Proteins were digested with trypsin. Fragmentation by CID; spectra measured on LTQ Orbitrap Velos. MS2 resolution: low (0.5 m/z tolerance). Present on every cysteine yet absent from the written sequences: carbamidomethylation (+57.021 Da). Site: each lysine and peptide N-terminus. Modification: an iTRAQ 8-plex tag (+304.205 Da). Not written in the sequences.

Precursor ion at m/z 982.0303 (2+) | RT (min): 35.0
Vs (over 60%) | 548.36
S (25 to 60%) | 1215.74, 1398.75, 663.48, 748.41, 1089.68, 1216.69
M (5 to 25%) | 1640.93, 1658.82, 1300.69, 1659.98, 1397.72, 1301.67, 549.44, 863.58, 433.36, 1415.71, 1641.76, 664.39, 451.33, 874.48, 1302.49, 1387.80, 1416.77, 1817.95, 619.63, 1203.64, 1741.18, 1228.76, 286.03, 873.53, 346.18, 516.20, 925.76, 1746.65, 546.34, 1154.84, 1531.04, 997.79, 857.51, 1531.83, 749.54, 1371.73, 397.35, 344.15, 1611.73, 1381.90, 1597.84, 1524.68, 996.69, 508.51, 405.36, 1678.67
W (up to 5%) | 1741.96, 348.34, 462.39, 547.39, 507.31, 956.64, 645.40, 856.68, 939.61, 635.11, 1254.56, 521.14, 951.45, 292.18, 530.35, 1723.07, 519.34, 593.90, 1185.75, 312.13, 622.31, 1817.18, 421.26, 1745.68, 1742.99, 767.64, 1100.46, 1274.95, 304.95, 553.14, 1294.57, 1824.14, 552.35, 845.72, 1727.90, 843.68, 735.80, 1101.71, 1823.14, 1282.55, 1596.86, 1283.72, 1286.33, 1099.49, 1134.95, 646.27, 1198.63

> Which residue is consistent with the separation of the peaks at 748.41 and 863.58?
The gap equals 115.17 and corresponds to aspartate (D), which has a residue mass of 115.03.

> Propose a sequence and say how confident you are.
{"QTEPNPEDSLPK": 0.99}

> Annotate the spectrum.
y2 at 548.36; b8 at 1215.74; b10-NH3 at 1398.75; b3 at 663.48; y4 at 748.41; y7 at 1089.68; b8+i at 1216.69; y9 at 1300.69; b10-H2O at 1397.72; y9+i at 1301.67; y2+i at 549.44; y5 at 863.58; b1 or y1-H2O at 433.36; b10 at 1415.71; b3+i at 664.39; y1 at 451.33; b5 at 874.48; a10 at 1387.80; b10+i at 1416.77; y8 at 1203.64; b2-H2O at 516.20; b5-NH3 at 857.51; y4+i at 749.54; a1 at 405.36; b3-H2O at 645.40; y2-H2O at 530.35; y8-H2O at 1185.75; b7 at 1100.46; b8-NH3 at 1198.63